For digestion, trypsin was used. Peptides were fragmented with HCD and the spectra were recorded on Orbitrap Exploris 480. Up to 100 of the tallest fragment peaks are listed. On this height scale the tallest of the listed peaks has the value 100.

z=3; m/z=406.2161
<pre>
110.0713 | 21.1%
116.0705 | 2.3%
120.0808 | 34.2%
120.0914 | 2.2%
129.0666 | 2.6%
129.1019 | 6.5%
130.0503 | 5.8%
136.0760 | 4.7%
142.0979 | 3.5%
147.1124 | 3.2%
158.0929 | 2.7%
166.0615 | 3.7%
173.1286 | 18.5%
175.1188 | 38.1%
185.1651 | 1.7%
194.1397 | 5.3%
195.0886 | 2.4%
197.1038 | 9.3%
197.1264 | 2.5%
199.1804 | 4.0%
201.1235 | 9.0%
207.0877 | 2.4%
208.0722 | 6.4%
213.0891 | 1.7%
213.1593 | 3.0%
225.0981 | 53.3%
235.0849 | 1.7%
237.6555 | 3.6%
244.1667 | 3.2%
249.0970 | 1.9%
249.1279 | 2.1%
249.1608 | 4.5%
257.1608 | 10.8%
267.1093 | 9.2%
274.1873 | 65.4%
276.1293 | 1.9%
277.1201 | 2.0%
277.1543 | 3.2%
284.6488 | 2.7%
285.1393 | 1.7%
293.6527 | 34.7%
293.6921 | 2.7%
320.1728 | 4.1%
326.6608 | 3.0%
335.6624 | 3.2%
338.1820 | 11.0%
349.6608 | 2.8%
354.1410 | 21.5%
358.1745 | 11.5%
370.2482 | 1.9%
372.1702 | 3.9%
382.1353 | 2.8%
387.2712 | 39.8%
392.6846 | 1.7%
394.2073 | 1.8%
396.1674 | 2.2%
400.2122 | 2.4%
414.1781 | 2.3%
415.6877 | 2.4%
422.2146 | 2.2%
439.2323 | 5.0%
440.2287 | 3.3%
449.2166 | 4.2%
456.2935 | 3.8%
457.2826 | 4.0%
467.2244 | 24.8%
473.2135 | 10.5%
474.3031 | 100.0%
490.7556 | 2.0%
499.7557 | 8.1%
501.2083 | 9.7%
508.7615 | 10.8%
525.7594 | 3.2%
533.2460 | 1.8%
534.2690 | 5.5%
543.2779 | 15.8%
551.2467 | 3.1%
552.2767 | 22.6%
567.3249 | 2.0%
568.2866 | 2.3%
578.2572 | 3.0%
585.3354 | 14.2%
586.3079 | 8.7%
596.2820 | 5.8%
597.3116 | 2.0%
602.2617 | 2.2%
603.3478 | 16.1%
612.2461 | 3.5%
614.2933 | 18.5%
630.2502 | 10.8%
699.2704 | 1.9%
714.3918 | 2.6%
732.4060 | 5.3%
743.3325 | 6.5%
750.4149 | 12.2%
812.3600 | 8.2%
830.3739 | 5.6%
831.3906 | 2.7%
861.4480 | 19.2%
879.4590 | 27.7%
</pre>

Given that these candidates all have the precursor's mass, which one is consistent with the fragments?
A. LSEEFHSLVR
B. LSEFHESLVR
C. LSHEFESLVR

Option: C; peptide: LSHEFESLVR. Matched b and y ions: 13 for A, 15 for B and 20 for C.

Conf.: 99%
Assigned peaks:
110.0713,Imm-H
120.0808,Imm-F
158.0929,y1-NH3
173.1286,a2
175.1188,y1
185.1651,int(LV-CO)
194.1397,y3²⁺
197.1038,int(SH-CO)
201.1235,b2
207.0877,int(SH-H2O)
213.1593,int(LV)
225.0981,int(SH)
237.6555,y4²⁺
249.0970,int(HE-H2O)
257.1608,y2-NH3
267.1093,int(HE)
274.1873,y2
277.1201,int(EF)
320.1728,b3-H2O
338.1820,b3
354.1410,int(SHE)
370.2482,y3-NH3
372.1702,b6²⁺
387.2712,y3
396.1674,int(HEF-H2O)
400.2122,prec-H2O³⁺
414.1781,int(HEF)
415.6877,b7²⁺
439.2323,a4
440.2287,y7²⁺
449.2166,b4-H2O
456.2935,y4-H2O
467.2244,b4
474.3031,y4
499.7557,y8-H2O²⁺
501.2083,int(SHEF)
508.7615,y8²⁺
543.2779,y9-H2O²⁺
552.2767,y9²⁺
585.3354,y5-H2O
596.2820,b5-H2O
603.3478,y5
614.2933,b5
732.4060,y6-H2O
743.3325,b6
750.4149,y6
812.3600,b7-H2O
830.3739,b7
861.4480,y7-H2O
879.4590,y7